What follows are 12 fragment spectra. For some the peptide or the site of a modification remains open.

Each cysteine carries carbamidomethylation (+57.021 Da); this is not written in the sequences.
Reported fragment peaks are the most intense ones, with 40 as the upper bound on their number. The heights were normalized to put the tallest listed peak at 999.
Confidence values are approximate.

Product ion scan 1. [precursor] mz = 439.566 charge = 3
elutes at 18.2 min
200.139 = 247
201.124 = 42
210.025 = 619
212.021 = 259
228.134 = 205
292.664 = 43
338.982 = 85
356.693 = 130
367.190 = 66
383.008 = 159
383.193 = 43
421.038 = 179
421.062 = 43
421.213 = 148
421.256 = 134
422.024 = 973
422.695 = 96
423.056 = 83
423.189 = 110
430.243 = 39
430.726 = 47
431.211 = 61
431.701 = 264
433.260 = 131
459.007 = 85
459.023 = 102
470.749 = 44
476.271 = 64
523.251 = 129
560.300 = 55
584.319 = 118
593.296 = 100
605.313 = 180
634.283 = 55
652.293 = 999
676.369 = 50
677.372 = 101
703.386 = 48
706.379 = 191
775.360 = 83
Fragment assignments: 476.271: y4 | 605.313: y5 | 367.190: y6^2 | 421.256: b4 | 584.319: b5 | 292.664: b5^2 | 356.693: b6^2 | 421.213: b7^2 | 470.749: b8^2
Suggested sequence: HVALYQEVETK
Certainty: medium

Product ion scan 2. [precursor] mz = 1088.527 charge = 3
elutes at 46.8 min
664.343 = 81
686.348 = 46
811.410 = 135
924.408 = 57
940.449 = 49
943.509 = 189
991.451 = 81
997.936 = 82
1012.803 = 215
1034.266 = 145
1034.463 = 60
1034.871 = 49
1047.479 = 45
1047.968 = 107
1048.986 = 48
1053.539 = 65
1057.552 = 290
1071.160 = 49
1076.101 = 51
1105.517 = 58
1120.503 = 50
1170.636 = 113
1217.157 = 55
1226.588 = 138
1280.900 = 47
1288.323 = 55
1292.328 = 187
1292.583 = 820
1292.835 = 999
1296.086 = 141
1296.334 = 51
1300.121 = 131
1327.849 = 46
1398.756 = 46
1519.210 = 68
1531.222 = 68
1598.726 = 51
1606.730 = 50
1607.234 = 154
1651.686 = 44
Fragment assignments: 943.509: y9 | 1057.552: y10 | 1170.636: y11 | 1398.756: y13 | 991.451: b8 | 1120.503: b9 | 1651.686: b14
Suggested sequence: QYIN(+0.98)GEWVESNSNETIEVINPATEEVIGK
Certainty: fairly high

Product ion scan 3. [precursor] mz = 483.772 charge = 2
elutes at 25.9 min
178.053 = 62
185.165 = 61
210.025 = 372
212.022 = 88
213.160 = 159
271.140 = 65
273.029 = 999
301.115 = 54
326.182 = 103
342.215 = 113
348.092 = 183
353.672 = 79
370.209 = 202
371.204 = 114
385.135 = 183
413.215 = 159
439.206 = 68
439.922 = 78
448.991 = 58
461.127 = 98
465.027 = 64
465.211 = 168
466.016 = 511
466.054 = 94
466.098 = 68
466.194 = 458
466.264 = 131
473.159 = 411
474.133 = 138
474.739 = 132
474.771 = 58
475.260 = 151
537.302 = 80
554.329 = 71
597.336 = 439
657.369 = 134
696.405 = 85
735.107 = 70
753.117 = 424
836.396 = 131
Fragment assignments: 326.182: y3 | 413.215: y4 | 597.336: y6 | 696.405: y7 | 271.140: b3 | 370.209: b4 | 554.329: b6 | 466.264: b5-NH3 | 537.302: b6-NH3 | 342.215: a4 | 474.771: precursor-H2O^2 | 475.260: precursor-NH3^2
Suggested sequence: VGNVLASHGL
Certainty: medium

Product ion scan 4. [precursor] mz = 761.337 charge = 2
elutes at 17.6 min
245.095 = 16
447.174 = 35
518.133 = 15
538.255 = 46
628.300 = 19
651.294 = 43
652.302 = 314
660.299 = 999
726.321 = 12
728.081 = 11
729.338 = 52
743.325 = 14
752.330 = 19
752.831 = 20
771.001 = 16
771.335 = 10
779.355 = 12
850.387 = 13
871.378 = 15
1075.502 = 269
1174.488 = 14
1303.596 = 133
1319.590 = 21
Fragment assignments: 651.294: y6 | 779.355: y7 | 850.387: y8 | 1075.502: y10 | 538.255: y10^2 | 1319.590: y12 | 660.299: y12^2 | 447.174: b4 | 743.325: b7 | 871.378: b8 | 1174.488: b11 | 628.300: y12-CH4SO^2 | 729.338: precursor-CH4SO^2 | 752.330: precursor-H2O^2 | 752.831: precursor-NH3^2 | 245.095: int. PM(+15.99)
Suggested sequence: AMPM(+15.99)PQAQSTDSNK
Certainty: low
Could also be: AM(+15.99)PMPQAQSTDSNK (very low)
Localization is not certain.

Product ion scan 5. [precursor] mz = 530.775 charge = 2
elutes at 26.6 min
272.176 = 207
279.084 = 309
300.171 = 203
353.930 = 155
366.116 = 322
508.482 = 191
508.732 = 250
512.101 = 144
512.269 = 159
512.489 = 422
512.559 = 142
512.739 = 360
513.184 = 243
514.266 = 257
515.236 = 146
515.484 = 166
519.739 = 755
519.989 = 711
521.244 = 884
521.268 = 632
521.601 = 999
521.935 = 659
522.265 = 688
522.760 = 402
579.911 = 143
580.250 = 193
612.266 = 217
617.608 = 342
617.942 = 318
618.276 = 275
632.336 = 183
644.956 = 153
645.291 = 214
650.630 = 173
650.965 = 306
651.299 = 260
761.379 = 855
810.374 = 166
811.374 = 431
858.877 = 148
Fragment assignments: 632.336: y5 | 761.379: y6 | 300.171: b2 | 514.266: y4-NH3 | 272.176: a2 | 522.265: precursor-NH3^2
Suggested sequence: WLETEINR
Certainty: very low

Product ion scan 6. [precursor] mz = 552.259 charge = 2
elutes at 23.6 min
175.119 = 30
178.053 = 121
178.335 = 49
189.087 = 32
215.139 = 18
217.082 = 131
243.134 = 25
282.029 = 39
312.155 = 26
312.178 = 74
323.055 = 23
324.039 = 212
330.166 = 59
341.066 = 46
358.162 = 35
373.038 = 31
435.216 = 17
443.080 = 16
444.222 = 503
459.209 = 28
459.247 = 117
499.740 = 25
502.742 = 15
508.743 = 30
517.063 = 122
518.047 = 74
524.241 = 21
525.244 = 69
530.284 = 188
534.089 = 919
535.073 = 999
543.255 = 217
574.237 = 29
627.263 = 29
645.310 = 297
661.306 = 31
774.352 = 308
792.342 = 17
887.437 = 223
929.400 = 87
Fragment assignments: 175.119: y1 | 312.178: y2 | 459.247: y3 | 530.284: y4 | 645.310: y5 | 774.352: y6 | 887.437: y7 | 444.222: y7^2 | 508.743: y8^2 | 217.082: b2 | 330.166: b3 | 459.209: b4 | 574.237: b5 | 792.342: b7 | 929.400: b8 | 435.216: y7-H2O^2 | 499.740: y8-H2O^2 | 312.155: b3-H2O | 627.263: b6-H2O | 189.087: a2 | 543.255: precursor-H2O^2 | 215.139: int. EL-CO | 243.134: int. EL | 358.162: int. LED
Suggested sequence: SELEDAFHR
Certainty: high

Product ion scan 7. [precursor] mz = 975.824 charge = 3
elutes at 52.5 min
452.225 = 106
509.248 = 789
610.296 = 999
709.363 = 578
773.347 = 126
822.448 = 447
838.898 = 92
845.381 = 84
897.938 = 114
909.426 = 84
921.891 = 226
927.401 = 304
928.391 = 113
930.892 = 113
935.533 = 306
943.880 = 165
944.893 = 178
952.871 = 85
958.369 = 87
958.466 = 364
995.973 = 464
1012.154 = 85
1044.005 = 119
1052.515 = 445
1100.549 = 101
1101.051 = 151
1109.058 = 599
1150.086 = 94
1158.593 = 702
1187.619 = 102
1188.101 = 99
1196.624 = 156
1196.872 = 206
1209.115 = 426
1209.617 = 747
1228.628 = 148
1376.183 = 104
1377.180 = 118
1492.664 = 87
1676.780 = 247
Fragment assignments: 452.225: y3 | 509.248: y4 | 610.296: y5 | 709.363: y6 | 822.448: y7 | 935.533: y8 | 845.381: b8 | 958.466: b9 | 1492.664: b15 | 1676.780: b17
Suggested sequence: AMGITQQDIGSDSSTAISNLLLVTGNYR
Certainty: fairly high

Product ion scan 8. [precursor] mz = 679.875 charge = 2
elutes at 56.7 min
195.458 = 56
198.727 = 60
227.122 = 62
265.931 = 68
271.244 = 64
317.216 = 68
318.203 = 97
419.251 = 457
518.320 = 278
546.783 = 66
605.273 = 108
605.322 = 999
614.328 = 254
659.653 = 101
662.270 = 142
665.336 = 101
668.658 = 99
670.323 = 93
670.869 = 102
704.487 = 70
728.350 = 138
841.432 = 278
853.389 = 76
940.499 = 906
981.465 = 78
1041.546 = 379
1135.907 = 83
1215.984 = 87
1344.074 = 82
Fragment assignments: 318.203: y3 | 419.251: y4 | 518.320: y5 | 728.350: b7 | 841.432: b8 | 940.499: b9 | 1041.546: b10 | 670.869: precursor-H2O^2
Suggested sequence: AIADEDLLVTSVL
Certainty: fairly high

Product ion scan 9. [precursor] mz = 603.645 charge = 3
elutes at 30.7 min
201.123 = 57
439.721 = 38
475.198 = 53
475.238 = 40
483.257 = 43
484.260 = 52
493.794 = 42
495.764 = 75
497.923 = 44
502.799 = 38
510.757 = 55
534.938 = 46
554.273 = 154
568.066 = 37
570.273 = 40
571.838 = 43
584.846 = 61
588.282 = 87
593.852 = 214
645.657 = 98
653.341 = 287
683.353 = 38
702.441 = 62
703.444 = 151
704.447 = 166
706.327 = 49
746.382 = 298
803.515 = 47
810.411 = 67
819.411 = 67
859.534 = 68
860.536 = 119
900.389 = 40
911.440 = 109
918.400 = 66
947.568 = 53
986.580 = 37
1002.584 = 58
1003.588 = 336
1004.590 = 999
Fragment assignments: 706.327: y6 | 819.411: y7 | 495.764: b9^2
Suggested sequence: AICHGPQILIDTDDLK
Certainty: low

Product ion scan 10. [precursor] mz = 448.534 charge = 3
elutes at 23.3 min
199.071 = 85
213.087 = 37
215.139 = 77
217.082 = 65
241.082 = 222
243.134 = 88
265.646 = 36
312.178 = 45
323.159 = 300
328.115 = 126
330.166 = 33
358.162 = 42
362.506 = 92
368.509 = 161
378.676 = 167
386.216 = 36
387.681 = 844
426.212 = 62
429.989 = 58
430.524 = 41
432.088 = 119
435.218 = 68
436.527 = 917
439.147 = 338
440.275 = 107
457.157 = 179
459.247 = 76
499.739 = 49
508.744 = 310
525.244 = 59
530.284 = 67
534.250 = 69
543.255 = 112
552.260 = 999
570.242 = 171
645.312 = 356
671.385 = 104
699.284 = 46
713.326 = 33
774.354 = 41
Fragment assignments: 312.178: y2 | 459.247: y3 | 530.284: y4 | 265.646: y4^2 | 645.312: y5 | 323.159: y5^2 | 774.354: y6 | 387.681: y6^2 | 508.744: y8^2 | 552.260: y9^2 | 368.509: y9^3 | 241.082: b2 | 328.115: b3 | 457.157: b4 | 570.242: b5 | 699.284: b6 | 378.676: y6-H2O^2 | 435.218: y7-H2O^2 | 499.739: y8-H2O^2 | 543.255: y9-H2O^2 | 439.147: b4-H2O | 213.087: a2 | 199.071: int. ES-H2O | 215.139: int. EL-CO | 217.082: int. ES | 243.134: int. EL | 330.166: int. SEL | 358.162: int. LED
Suggested sequence: E(-18.01)ESELEDAFHR
Certainty: very low
Could also be: EE(-18.01)SELEDAFHR (very low); EESE(-18.01)LEDAFHR (very low); EES(-18.01)ELEDAFHR (very low)
Localization is not certain.

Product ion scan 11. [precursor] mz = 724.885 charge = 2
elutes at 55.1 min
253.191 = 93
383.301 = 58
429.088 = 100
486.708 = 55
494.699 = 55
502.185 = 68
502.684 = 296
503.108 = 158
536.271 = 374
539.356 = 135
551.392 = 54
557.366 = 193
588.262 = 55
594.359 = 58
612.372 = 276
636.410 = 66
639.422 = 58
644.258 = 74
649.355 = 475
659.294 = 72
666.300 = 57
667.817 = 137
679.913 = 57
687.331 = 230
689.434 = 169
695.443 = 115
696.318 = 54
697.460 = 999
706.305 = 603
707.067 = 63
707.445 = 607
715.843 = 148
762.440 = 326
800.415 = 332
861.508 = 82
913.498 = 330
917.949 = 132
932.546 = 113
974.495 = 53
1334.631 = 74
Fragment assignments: 536.271: y5 | 649.355: y6 | 762.440: y7 | 861.508: y8 | 932.546: y9 | 588.262: b6 | 687.331: b7 | 800.415: b8 | 913.498: b9
Suggested sequence: NSDTVAVLLPATTF
Certainty: fairly high

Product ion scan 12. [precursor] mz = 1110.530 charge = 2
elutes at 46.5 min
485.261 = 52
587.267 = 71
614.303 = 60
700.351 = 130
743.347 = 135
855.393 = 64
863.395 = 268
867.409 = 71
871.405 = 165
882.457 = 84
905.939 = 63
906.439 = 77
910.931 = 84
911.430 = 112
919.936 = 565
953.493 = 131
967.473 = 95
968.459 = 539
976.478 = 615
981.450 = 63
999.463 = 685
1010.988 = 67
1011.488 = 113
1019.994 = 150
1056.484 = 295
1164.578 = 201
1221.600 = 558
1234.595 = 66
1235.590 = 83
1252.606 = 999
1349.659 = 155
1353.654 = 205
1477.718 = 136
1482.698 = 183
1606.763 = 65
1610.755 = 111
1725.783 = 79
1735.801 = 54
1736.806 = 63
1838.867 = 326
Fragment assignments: 867.409: y7 | 968.459: y8 | 1164.578: y10 | 1221.600: y11 | 1349.659: y12 | 1477.718: y13 | 1606.763: y14 | 1735.801: y15 | 485.261: b4 | 614.303: b5 | 743.347: b6 | 871.405: b7 | 999.463: b8 | 1056.484: b9 | 1252.606: b11 | 1353.654: b12 | 1482.698: b13 | 1610.755: b14 | 1725.783: b15 | 1838.867: b16 | 981.450: b8-H2O | 1234.595: b11-H2O | 1235.590: b11-NH3 | 1736.806: y15 M+1
Suggested sequence: ELLEEEQQGPVTEQDIISY
Certainty: high

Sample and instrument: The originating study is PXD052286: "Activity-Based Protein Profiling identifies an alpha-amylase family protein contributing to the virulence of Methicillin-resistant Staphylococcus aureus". The sample under study is from Staphylococcus aureus. Sample conditions: strain: USA300 JE2; material: cells; medium: tryptic soy agar with 100 mM MgCl2; time: 24 h growth; extract: streptavidin enrichment of probe-labelled proteins. Enzyme used for proteolysis: trypsin. Which instrument and fragmentation? LTQ Orbitrap and CID.